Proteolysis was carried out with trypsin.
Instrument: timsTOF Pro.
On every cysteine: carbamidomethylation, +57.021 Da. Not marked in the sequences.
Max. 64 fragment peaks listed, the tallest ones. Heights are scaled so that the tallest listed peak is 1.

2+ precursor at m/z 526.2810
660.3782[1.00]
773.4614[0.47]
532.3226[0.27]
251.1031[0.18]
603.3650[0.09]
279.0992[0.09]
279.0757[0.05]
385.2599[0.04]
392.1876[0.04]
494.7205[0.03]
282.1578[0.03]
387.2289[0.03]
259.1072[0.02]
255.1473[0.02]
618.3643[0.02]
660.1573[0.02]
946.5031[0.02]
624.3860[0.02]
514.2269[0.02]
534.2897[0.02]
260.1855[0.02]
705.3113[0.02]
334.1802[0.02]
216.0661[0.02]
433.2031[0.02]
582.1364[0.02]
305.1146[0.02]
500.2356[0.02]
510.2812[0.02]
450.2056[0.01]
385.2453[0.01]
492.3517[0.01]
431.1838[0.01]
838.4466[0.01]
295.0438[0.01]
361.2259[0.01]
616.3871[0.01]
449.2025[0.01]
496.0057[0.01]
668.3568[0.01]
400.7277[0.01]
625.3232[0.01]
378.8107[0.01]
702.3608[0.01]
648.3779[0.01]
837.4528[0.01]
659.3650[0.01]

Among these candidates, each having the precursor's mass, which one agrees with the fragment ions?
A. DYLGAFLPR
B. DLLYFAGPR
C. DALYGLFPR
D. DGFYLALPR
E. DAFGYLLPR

DYLGAFLPR (A).

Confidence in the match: 0.99
Annotated peaks: y3 +LPR (385.2599); y4 +F (532.3226); y5 +A (603.3650); y6 +G (660.3782); y7 +L (773.4614); b2 +DY (279.0992); b3 +L (392.1876); b4 +G (449.2025); y2-NH3 (255.1473); a2 (251.1031)